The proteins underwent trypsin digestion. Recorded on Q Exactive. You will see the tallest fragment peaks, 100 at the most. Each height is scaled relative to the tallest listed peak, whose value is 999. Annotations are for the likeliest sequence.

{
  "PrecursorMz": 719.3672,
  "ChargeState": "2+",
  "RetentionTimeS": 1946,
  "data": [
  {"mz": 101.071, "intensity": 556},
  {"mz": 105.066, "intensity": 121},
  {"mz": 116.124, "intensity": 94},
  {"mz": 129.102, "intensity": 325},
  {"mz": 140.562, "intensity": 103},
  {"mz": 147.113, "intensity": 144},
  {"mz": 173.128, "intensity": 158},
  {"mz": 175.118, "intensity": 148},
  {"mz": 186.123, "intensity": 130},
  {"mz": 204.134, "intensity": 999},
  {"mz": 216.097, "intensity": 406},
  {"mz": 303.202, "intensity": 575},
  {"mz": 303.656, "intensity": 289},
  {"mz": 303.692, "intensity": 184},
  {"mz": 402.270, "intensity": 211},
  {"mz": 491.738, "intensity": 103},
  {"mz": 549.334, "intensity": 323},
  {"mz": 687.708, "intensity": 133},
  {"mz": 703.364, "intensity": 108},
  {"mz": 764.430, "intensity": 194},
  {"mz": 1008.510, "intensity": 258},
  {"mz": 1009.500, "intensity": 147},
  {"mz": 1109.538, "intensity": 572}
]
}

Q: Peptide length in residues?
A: The peptide has 13 residues.

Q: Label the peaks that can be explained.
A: 147.113: y1 +K, 204.134: y2 +G, 303.202: y3 +V, 402.270: y4 +V, 549.334: y5 +F, 764.430: y7 +SQ, 1109.538: y10 +TDE, 129.102: y1-H2O, 186.123: y2-H2O, 173.128: a2, 216.097: int(SQ), 101.071: Imm-Q

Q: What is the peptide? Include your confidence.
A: ISQTDESQFVVGK, 0.99

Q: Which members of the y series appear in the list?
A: y1, y2, y3, y4, y5, y7 and y10.

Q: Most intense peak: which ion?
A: The signal at m/z 204.134 is annotated y2: the last 2 residues (GK), charge 1+.